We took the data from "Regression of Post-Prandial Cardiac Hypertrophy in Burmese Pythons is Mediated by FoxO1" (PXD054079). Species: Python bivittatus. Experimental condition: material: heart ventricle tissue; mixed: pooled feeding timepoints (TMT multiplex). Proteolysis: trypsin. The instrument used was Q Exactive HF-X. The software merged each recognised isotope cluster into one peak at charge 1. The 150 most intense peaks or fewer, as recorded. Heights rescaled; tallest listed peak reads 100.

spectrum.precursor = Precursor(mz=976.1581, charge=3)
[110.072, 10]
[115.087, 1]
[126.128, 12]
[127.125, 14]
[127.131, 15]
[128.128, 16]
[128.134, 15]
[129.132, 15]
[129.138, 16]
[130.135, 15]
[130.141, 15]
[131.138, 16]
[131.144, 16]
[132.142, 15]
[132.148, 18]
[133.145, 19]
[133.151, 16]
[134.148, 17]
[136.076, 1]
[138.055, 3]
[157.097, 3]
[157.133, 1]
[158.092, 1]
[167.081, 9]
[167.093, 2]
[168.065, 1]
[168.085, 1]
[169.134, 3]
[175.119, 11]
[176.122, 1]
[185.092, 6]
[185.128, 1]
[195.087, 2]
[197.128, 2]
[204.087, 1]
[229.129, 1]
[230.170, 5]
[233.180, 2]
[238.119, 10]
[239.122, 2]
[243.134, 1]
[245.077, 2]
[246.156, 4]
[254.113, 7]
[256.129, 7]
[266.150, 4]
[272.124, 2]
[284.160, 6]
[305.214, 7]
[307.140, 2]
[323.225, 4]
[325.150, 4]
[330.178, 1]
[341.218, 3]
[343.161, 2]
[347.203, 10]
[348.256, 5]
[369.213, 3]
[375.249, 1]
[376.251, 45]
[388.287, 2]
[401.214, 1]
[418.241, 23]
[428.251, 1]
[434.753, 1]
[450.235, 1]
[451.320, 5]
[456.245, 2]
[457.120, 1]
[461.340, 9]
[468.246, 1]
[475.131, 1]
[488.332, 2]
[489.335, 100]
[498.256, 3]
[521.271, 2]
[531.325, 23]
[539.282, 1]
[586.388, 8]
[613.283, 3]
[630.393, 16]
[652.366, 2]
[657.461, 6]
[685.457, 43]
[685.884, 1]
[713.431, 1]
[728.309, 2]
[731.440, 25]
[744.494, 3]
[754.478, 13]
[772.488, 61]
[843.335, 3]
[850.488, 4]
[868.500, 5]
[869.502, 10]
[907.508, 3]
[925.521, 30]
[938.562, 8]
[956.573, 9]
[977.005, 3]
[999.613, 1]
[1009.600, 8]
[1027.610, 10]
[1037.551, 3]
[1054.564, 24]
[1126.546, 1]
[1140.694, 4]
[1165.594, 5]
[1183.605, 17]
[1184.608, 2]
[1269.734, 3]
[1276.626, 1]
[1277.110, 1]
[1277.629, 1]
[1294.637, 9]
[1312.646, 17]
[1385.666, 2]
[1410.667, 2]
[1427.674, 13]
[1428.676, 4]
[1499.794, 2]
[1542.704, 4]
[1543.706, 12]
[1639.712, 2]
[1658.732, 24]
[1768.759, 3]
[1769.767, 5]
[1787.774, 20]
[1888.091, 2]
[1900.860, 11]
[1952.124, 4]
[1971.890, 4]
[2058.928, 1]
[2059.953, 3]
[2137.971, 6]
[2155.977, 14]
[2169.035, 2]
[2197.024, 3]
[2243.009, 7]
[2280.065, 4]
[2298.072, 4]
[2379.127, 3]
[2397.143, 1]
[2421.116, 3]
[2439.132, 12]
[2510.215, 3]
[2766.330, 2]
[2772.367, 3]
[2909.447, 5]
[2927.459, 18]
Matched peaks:
175.119  y1+ +R
246.156  y2+ +A
347.203  y3+ +T
418.241  y4+ +A
531.325  y5+ +I
630.393  y6+ +V
731.440  y7+ +T
868.500  y8+ +H
434.753  y8++
925.521  y9+ +G
1054.564  y10+ +E
1183.605  y11+ +E
1312.646  y12+ +E
1427.674  y13+ +D
1542.704  y14+ +D
376.251  b1+ +[TMTpro]-A
489.335  b2+ +I
586.388  b3+ +P
685.457  b4+ +V
772.488  b5+ +S
956.573  b7+ +PS
1027.610  b8+ +A
1140.694  b9+ +L
1269.734  b10+ +E
1499.794  b12+ +DD
158.092  y1-NH3+
229.129  y2-NH3+
330.178  y3-NH3+
401.214  y4-NH3+
713.431  y7-H2O+
850.488  y8-H2O+
907.508  y9-H2O+
1165.594  y11-H2O+
1294.637  y12-H2O+
1639.712  y15-H2O+
1768.759  y16-H2O+
2421.116  y23-NH3+
754.478  b5-H2O+
938.562  b7-H2O+
1009.600  b8-H2O+
348.256  a1+
461.340  a2+
657.461  a4+
744.494  a5+
999.613  a8+
157.097  internal SP-CO
157.133  internal AL-CO
167.081  internal SP-H2O
167.093  internal GH-CO
169.134  internal PV-CO
185.092  internal SP
185.128  internal AL
195.087  internal GH
197.128  internal PV
238.119  internal PSA-H2O
243.134  internal LE
245.077  internal ED
254.113  internal SPS-H2O
256.129  internal PSA
266.150  internal PVS-H2O
272.124  internal SPS
284.160  internal PVS
343.161  internal SPSA
369.213  internal PSAL
468.246  internal PVSPS
475.131  internal EDDD
498.256  internal PSALE
539.282  internal PVSPSA
613.283  internal PSALED
110.072  Imm-H
305.214  cleaved tag
126.128  reporter
127.125  reporter
127.131  reporter
128.128  reporter
128.134  reporter
129.132  reporter
129.138  reporter
130.135  reporter
130.141  reporter
131.138  reporter
131.144  reporter
132.142  reporter
132.148  reporter
133.145  reporter
133.151  reporter
134.148  reporter
168.085  internal SP-H2O isotope
176.122  y1+ isotope
239.122  internal PSA-H2O isotope
1184.608  y11+ isotope
1428.676  y13+ isotope
1769.767  y16-H2O+ isotope
Suggested sequence: [TMTpro]-AIPVSPSALEDDDEEEGHTVIATAR
Conf.: 0.99
Modifications: a TMTpro tag on the N-terminus
Elemental formula: C118[13C]7H201N31[15N]2O47
Matched intensity: 80%
Bond coverage: 23 of 24